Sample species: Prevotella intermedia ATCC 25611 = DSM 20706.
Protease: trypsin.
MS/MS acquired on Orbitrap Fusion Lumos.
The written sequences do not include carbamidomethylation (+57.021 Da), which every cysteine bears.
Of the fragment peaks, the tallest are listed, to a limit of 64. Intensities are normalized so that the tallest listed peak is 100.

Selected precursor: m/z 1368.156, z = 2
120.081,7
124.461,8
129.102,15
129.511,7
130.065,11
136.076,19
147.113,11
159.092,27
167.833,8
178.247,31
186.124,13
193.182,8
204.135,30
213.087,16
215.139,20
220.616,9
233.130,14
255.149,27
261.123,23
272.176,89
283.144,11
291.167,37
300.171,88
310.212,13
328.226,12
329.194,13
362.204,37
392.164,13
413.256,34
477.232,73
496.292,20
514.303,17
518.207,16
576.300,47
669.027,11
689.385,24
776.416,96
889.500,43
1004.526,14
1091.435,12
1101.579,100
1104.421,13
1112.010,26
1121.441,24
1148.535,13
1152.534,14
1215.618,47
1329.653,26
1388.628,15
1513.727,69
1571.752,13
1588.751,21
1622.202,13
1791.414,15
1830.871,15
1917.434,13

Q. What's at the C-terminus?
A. K, that is, lysine.

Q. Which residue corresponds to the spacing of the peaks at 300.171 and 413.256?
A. The interval measures 113.085 and matches leucine or isoleucine (L/I), residue mass 113.084.

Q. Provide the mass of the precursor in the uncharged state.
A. The calculation (m/z − 1.00728) × 2 returns 2734.297 Da.

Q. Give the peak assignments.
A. y1 +K at 147.113, y2 +G at 204.135, y3 +S at 291.167, y4 +A at 362.204, y5 +D at 477.232, y6 +V at 576.300, y7 +L at 689.385, y8 +S at 776.416, y9 +I at 889.500, y10 +D at 1004.526, y11 +P at 1101.579, y12 +N at 1215.618, b2 +WL at 300.171, b3 +L at 413.256, b4 +T at 514.303, y1-H2O at 129.102, y2-H2O at 186.124, b4-H2O at 496.292, a2 at 272.176, int. PD at 213.087, int. LT at 215.139, int. PY-CO at 233.130, int. PY at 261.123, int. LLT-H2O at 310.212, int. LLT at 328.226, imm. Y at 136.076, imm. W at 159.092

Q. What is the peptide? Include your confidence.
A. WLLTPYM[+15.9949]GNAGWNNPDISLVDASGK
Confidence: good, 90%
Other candidates: WLLTPYMGNAGW[+15.9949]NNPDISLVDASGK [speculative, 10%]
Same sequence; the site is what is uncertain.

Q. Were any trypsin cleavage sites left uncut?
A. No.